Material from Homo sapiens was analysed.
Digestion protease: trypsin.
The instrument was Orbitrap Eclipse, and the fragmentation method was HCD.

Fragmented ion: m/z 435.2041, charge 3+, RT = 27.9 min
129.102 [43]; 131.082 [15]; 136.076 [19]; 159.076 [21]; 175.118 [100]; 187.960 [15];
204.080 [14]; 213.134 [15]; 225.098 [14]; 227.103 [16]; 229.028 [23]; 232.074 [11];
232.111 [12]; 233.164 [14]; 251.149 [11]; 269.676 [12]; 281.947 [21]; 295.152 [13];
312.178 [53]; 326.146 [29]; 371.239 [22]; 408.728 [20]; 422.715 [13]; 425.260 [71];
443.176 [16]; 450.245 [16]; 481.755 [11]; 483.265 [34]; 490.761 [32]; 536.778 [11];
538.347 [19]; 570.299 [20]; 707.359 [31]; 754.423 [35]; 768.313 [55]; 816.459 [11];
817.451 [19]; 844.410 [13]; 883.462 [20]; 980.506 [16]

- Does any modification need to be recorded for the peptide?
  Yes, it is modified: carbamidomethylation on C2.

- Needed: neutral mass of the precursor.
  1302.590 Da, the result of (m/z minus 1.00728) times 3.

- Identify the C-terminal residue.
  Residue: arginine (R).

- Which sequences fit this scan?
  1) AC[+57.0215]VEHHTFFR (prob. 0.99)

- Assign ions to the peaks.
  175.118  y1
707.359  y5
570.299  y4
204.080  a2
422.715  y6^2
844.410  y6
536.778  y8^2
232.074  b2
Likely interfering peptide: TSHPETDILHR (3+, m/z 435.89): y2 312.178, b3 326.146, y3 425.260, y4 538.347, y6 754.423, b7 768.313, y7 883.462, y8 980.506